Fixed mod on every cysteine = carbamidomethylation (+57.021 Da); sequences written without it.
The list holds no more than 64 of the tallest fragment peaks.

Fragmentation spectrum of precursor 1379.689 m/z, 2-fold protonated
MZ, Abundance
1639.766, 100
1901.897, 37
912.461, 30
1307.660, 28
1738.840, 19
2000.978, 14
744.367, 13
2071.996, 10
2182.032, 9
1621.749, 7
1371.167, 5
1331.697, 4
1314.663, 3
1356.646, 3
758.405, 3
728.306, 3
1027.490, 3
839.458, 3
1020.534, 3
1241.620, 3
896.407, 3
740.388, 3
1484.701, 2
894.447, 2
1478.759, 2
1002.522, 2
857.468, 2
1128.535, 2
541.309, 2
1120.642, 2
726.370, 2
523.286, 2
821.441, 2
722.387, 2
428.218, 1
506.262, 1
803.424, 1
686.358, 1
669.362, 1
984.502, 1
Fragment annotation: 744.367 y7; 912.461 y9; 1027.490 y10; 1128.535 y11; 1241.620 y12; 1356.646 y13; 1639.766 y16; 1738.840 y17; 1901.897 y18; 2000.978 y19; 2071.996 y20; 1307.660 y25²⁺; 758.405 b8; 857.468 b9; 1020.534 b10; 894.447 y9-H2O; 1621.749 y16-H2O; 2182.032 y21-H2O; 428.218 b5-H2O; 669.362 b7-H2O; 740.388 b8-H2O; 839.458 b9-H2O; 1002.522 b10-H2O; 1371.167 p-NH3²⁺
Best hit: GSITSIQAVYVPADDLTDPAPATTFAH, very likely, 90%
Elemental formula: C123H188N30O42
Calculated monoisotopic mass: 2757.3497 Da
Bonds covered: 12 of 26
From protein: ATP synthase subunit beta, chloroplastic (atpB, P19366)
Position in protein: 319-345
Taxon: Arabidopsis thaliana
Cleavage: one end was not made by the enzyme

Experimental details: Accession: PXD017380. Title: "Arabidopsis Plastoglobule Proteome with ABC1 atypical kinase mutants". The specimen is from Arabidopsis thaliana. Experimental condition: strain: Col-0; time: 2.5 weeks growth; medium: soil, 16 hour photoperiod. The peptides come from proteins digested with trypsin. The instrument used was Q Exactive.